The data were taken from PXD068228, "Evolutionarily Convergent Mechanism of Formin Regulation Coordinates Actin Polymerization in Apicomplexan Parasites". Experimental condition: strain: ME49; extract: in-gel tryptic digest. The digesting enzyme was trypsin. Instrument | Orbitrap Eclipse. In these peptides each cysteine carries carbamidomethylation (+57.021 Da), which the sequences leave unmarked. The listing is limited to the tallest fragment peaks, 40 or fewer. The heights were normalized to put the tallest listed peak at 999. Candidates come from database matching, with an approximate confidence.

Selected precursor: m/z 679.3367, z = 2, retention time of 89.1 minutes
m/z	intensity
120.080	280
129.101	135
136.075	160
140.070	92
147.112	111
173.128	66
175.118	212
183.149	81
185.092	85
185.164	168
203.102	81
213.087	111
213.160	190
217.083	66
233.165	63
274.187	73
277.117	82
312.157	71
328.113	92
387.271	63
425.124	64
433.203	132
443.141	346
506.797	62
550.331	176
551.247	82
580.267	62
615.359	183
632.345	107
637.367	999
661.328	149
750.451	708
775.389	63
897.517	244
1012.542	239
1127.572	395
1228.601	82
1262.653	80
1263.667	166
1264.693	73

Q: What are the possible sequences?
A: ETDDFISYIVR (confidence 99%)

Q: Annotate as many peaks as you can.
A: 175.118 [y1], 274.187 [y2], 387.271 [y3], 550.331 [y4], 637.367 [y5], 750.451 [y6], 897.517 [y7], 1012.542 [y8], 1127.572 [y9], 213.087 [b2-H2O], 328.113 [b3-H2O], 443.141 [b4-H2O], 203.102 [a2], 185.164 [internal IV-CO], 213.160 [internal IV], 217.083 [internal TD], 120.080 [imm(F)], 136.075 [imm(Y)]

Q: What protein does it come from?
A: SAC3/GANP/THP3 conserved domain-containing protein (TGME49_211700, A0A125YXH3), residues 2507 to 2517.

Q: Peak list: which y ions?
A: y1, y2, y3, y4, y5, y6, y7, y8 and y9.